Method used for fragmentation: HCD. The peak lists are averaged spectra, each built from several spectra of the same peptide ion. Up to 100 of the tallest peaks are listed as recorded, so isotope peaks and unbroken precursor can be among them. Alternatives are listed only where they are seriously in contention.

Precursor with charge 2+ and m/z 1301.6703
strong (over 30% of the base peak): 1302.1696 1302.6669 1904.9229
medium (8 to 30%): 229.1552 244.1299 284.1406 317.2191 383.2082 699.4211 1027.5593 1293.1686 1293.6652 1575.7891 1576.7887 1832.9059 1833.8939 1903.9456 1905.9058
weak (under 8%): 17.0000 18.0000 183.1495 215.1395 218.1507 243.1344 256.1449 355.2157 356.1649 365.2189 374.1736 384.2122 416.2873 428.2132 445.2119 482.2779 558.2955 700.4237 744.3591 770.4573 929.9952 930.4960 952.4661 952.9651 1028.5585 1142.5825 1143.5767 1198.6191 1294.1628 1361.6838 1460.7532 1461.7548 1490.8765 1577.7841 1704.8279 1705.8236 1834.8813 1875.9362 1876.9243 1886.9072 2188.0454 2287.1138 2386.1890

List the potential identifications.
EIMALADLANRYVDEQAPWVVAK, confident

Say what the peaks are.
218.1507 y2, 317.2191 y3, 416.2873 y4, 699.4211 y6, 770.4573 y7, 1027.5593 y9, 1142.5825 y10, 929.9952 y16^2+, 243.1344 b2, 374.1736 b3, 445.2119 b4, 558.2955 b5, 744.3591 b7, 1198.6191 b11, 1361.6838 b12, 1460.7532 b13, 1575.7891 b14, 1704.8279 b15, 1832.9059 b16, 1903.9456 b17, 952.4661 b17^2+, 1143.5767 b20^2+, 356.1649 b3-18, 1886.9072 b17-17, 215.1395 a2, 1875.9362 a17, 1293.1686 prec-17^2+, 256.1449 int. PW-28, 284.1406 int. PW, 383.2082 int. PWV, 482.2779 int. PWVV, 384.2122 int. PWV iso1, 700.4237 y6 iso1, 930.4960 y16^2+ iso1, 952.9651 b17^2+ iso1, 1028.5585 y9 iso1, 1293.6652 prec-17^2+ iso1, 1294.1628 prec-17^2+ iso2, 1461.7548 b13 iso1, 1576.7887 b14 iso1, 1577.7841 b14 iso2, 1705.8236 b15 iso1, 1833.8939 b16 iso1, 1834.8813 b16 iso2, 1876.9243 a17 iso1, 1904.9229 b17 iso1, 1905.9058 b17 iso2

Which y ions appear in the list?
y2, y3, y4, y6, y7, y9, y10 and y16.

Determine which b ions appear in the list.
b2, b3, b4, b5, b7, b11, b12, b13, b14, b15, b16, b17 and b20.